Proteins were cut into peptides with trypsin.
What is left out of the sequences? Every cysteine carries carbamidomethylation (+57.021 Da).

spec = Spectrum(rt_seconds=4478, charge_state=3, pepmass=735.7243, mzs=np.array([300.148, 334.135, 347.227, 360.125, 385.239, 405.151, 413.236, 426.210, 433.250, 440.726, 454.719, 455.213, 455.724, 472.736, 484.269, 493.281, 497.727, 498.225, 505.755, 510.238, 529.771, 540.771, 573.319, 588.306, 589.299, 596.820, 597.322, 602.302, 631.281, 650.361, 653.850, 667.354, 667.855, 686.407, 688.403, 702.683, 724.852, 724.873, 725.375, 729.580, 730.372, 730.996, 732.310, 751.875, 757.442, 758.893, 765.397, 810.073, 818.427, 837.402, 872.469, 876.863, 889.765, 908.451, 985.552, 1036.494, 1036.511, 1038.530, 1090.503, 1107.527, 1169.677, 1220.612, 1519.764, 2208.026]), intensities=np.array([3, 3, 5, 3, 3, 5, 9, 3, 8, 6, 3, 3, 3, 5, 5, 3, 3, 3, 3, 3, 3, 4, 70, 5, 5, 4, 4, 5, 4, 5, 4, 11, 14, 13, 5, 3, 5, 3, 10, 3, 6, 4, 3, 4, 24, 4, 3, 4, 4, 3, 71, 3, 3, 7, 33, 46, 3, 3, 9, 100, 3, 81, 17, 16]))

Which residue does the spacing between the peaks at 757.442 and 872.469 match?
Gap: 115.027 | Match: aspartate (D) | Residue mass: 115.027

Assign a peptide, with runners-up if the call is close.
LYRPFCAQALIDAIPETVK (prob. 99%)

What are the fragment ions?
- 1107.527: b9+
- 1220.612: b10+
- 872.469: y8+
- 573.319: y5+
- 985.552: y9+
- 757.442: y7+
- 1519.764: b13+
- 667.855: b11++ isotope
- 686.407: y6+
- 667.354: b11++
- 413.236: internal-ALID
- 1090.503: b9-NH3+
- 433.250: b3+
- 908.451: b7+
- 484.269: y9-H2O++
- 347.227: y3+
- 602.302: b10-NH3++
- 751.875: b13-NH3++
- 1036.511: b8+
- 510.238: b8-NH3++
- 493.281: y9++
- 724.873: b12++
- 1169.677: y11+
- 454.719: b7++
- 837.402: b6+

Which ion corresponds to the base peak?
Assignment for m/z 1107.527: b9+, i.e. the first 9 residues (LYRPFCAQA), charge 1+.

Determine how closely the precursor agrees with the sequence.
The computed m/z is 735.7294; the error is therefore -6.9 ppm.

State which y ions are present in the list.
y3, y5, y6, y7, y8, y9 and y11.

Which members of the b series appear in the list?
b3, b6, b7, b8, b9, b10, b11, b12 and b13.